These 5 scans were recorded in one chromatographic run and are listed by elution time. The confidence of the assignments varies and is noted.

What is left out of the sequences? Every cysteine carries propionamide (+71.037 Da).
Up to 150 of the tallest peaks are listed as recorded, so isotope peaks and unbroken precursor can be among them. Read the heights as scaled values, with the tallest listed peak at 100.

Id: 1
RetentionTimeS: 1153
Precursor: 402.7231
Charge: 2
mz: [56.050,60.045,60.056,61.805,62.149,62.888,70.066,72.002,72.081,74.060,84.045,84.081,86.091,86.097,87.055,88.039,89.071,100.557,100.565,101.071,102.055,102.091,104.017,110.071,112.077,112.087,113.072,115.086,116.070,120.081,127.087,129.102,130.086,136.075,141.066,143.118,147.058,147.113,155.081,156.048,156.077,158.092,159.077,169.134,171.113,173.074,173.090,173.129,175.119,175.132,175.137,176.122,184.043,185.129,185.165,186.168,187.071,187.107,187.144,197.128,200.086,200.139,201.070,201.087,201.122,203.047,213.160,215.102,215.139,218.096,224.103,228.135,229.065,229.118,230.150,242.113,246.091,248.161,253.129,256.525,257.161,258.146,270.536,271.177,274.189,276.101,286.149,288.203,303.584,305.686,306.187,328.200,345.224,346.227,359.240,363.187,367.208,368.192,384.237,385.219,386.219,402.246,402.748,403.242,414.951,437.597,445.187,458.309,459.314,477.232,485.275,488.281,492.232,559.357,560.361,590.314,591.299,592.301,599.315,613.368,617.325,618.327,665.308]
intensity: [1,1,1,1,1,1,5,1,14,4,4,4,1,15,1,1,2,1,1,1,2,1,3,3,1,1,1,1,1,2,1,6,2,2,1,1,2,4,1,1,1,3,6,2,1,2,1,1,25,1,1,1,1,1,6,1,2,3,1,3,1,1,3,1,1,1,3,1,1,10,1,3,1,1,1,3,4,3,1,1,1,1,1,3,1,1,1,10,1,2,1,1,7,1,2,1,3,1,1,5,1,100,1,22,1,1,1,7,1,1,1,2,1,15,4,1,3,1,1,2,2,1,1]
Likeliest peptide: ACTIAVR (prob. 0.95)
Precursor error: -0.9 ppm | Precursor neutral mass: 803.432 Da | Residues whose order the peaks leave open: none
Explained peaks: 72.081 -> imm(V), 74.060 -> imm(T), 86.097 -> imm(L/I), 112.087 -> imm(R-NH3), 143.118 -> internal AV-CO, 158.092 -> y1-NH3, 171.113 -> internal AV, 175.119 -> y1, 176.122 -> y1 iso1, 185.129 -> internal IA, 187.144 -> internal TI-CO, 197.128 -> internal TI-H2O, 215.139 -> internal TI, 218.096 -> a2, 246.091 -> b2, 257.161 -> y2-NH3, 271.177 -> y5-H2O^2, 274.189 -> y2, 276.101 -> internal CT, 328.200 -> y3-NH3, 345.224 -> y3, 346.227 -> y3 iso1, 367.208 -> y6^2, 458.309 -> y4, 459.314 -> y4 iso1, 559.357 -> y5, 560.361 -> y5 iso1

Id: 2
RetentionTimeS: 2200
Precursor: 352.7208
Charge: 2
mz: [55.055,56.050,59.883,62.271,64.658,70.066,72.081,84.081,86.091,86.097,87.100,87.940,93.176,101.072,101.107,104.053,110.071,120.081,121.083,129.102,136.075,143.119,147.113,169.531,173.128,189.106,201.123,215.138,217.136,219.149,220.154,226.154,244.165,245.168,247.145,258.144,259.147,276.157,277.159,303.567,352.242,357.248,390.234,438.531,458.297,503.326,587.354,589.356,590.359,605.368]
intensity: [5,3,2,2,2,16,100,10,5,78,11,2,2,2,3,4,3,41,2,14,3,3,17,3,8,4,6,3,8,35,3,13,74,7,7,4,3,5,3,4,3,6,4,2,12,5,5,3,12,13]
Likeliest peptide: not identified
Precursor neutral mass: 703.427 Da

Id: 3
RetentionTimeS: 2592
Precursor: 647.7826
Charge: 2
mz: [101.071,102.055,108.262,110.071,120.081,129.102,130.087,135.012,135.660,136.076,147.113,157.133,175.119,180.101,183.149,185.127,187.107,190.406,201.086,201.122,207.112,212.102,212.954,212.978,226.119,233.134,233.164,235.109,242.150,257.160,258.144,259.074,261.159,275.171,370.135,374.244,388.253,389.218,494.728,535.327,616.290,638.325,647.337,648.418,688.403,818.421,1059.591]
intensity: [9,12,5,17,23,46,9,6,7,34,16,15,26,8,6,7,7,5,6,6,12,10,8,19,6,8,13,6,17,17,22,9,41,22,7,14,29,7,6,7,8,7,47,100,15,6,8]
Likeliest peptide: not identified
Precursor neutral mass: 1293.551 Da

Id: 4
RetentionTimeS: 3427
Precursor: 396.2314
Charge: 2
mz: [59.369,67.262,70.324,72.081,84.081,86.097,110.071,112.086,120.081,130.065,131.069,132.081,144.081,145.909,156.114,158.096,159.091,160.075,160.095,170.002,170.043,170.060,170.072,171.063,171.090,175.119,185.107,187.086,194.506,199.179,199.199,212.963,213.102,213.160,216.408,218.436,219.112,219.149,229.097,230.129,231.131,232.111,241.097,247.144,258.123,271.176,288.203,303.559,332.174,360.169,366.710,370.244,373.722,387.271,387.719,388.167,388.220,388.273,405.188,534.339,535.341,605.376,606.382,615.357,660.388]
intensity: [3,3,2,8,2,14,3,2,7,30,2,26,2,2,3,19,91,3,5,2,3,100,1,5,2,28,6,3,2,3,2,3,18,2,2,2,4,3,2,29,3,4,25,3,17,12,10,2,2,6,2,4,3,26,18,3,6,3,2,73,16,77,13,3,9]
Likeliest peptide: no confident match
Precursor neutral mass: 790.448 Da

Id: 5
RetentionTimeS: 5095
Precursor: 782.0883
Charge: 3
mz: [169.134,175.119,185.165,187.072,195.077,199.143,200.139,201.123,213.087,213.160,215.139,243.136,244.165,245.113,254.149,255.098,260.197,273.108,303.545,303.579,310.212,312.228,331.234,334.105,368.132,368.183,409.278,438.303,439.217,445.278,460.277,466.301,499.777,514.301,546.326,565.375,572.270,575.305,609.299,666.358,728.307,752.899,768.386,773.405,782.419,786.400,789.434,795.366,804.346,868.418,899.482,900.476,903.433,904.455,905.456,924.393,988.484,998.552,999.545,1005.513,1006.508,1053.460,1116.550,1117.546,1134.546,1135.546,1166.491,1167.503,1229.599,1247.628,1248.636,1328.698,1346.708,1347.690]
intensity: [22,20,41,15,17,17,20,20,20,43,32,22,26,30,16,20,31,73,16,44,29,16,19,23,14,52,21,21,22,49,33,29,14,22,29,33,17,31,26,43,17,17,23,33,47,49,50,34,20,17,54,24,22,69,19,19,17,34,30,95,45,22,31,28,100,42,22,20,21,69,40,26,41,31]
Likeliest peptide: not identified
Precursor neutral mass: 2343.243 Da

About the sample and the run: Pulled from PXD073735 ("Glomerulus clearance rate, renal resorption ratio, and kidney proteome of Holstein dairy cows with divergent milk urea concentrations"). Organism: Bos taurus. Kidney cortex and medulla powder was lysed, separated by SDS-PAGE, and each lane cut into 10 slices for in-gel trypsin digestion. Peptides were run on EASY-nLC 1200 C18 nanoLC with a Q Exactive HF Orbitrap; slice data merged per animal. Experimental condition: strain: German Holstein; material: kidney cortex and medulla; medium: total mixed ration, 15% crude protein. The proteins underwent trypsin digestion. The instrument was Q Exactive HF.